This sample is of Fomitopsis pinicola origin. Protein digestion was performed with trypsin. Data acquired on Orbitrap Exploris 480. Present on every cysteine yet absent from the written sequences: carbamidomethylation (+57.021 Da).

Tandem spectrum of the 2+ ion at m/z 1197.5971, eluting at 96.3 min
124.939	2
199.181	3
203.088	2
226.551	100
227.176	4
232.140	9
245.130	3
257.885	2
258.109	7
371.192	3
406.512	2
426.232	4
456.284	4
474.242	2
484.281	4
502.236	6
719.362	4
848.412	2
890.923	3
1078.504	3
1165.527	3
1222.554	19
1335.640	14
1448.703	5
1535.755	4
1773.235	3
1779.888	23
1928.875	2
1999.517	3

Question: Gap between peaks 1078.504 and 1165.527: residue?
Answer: For a gap of 87.023, the match is serine (S), with residue mass 87.032.

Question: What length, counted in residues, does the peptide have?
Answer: 23 residues.

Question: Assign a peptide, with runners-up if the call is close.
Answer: ILGEAMPFSIIGSTEEVTTADGR
Assignment confidence: 99%

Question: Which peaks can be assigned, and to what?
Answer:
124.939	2 ?
199.181	3 a2
203.088	2 ?
226.551	100 ?
227.176	4 b2
232.140	9 y2
245.130	3 ?
257.885	2 ?
258.109	7 int GEA
371.192	3 int LGEA
406.512	2 ?
426.232	4 ?
456.284	4 a5
474.242	2 ?
484.281	4 b5
502.236	6 ?
719.362	4 y7
848.412	2 y8
890.923	3 ?
1078.504	3 y10
1165.527	3 y11
1222.554	19 y12
1335.640	14 y13
1448.703	5 ?
1535.755	4 y15
1773.235	3 ?
1779.888	23 y17
1928.875	2 ?
1999.517	3 ?

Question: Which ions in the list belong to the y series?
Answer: y2, y7, y8, y10, y11, y12, y13, y15 and y17.

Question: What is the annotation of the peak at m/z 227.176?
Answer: The peak at m/z 227.176 comes from b2, that is, the first 2 residues (IL), charge 1+.

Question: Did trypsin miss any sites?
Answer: No, none.